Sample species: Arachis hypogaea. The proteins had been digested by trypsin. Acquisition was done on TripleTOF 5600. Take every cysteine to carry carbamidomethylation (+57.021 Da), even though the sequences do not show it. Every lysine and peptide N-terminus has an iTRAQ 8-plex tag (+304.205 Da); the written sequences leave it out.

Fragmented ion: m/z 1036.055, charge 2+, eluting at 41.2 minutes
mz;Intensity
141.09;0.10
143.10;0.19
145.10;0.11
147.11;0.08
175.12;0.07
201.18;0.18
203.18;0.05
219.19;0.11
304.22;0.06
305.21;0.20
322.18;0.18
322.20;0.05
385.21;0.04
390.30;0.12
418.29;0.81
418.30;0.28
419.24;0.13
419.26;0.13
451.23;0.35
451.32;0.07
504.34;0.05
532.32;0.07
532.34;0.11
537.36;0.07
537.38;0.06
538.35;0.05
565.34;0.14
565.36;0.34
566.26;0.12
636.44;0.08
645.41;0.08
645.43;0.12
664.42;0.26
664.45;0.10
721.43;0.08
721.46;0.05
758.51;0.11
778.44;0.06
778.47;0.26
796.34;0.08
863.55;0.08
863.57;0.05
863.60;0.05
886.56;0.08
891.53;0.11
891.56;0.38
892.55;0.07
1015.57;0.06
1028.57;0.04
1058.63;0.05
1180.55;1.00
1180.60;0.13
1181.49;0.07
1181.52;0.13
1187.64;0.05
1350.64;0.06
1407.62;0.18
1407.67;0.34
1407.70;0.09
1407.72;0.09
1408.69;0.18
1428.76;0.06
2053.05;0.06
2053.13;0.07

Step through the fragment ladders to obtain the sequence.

The uncharged mass of the precursor at m/z 1036.055 (2+) is 2070.095 Da.

y ladder, starting at 19.018 for water plus a proton, read from the C-terminus:
y1 175.12: +156.10 = R
y2 322.18: +147.06 = F
y3 451.23: +129.05 = E
y4 566.26: +115.03 = D
y6 796.34: +230.08 = a mass that would fit E + T
y ion 1180.55: +384.21 = an unresolved gap
y ion 1350.64: +170.09 = a mass that would fit A + V, or G + L/I
y ion 1407.67: +57.03 = G
Going from the last y ion to the whole peptide (MH+): 663.43 = an unresolved gap

b ions in order from the N-terminus, measured from a proton (1.007):
b1 418.29: +417.28 = L/I with the terminal +304.21
b2 565.36: +147.07 = F
b3 664.42: +99.06 = V
b ion 778.47: +114.05 = possibly N, or G + G
b ion 891.56: +113.09 = L/I

Joining the ladders at b 778.47 and y 1350.64: 57.00 = G

So far the sequence reads LFVGGL[384.21 Da][230.08 Da]DEFR, with masses in place of the unread parts. Each L may be isoleucine.

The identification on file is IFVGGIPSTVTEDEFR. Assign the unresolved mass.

PSTV accounts for the 384.21 gap (calc. 384.201).
TE accounts for the 230.08 gap (calc. 230.090).
Calculated mass 2070.094 Da; observed 2070.095 Da.

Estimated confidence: 99%
Assignments:
m/z 1180.55: y10
m/z 418.29: b1
m/z 891.56: b6
m/z 451.23: y3
m/z 1407.67: y13
m/z 565.36: b2
m/z 664.42: b3
m/z 778.47: b5
m/z 305.21: cleaved tag
m/z 322.18: y2
m/z 390.30: a1
m/z 566.26: y4
m/z 636.44: a3
m/z 796.34: y6
m/z 175.12: y1
m/z 537.38: a2
m/z 1350.64: y12
m/z 721.46: b4
m/z 385.21: int. PSTV